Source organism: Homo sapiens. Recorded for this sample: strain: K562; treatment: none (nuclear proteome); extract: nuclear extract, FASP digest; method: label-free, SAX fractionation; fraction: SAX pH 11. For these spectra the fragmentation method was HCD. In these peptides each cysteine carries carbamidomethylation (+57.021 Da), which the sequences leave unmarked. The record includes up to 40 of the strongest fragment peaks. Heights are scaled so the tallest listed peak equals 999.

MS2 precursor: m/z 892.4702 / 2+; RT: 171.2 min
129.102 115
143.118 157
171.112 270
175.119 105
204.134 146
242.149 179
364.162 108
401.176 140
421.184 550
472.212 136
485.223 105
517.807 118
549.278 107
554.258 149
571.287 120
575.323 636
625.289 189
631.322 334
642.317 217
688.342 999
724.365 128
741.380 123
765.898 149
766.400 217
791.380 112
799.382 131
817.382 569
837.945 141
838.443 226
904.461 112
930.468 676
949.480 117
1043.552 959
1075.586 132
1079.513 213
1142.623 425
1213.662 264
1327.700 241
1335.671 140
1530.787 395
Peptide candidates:
1. AVASQNAVLLEGPIGCGK | 0.99
Elemental formula: C76H130N22O25S; Monoisotopic mass: 1782.9298 Da; Matched intensity: 68%; Backbone bonds with an ion: 13 of 17; From protein: Midasin (MDN1, Q9NU22); Protein's organism: Homo sapiens; Neutral mass: 1782.926 Da; Order taken from the database: A1-V2, S4-Q5, P13-I14, G17-K18
Matched peaks:
204.134: y2
364.162: y3
421.184: y4
631.322: y6
688.342: y7
817.382: y8
930.468: y9
1043.552: y10
1142.623: y11
1213.662: y12
1327.700: y13
171.112: b2
242.149: b3
571.287: b6
642.317: b7
741.380: b8
129.102: y1-H2O
554.258: b6-NH3
625.289: b7-NH3
724.365: b8-NH3
143.118: a2
401.176: internal-ASQN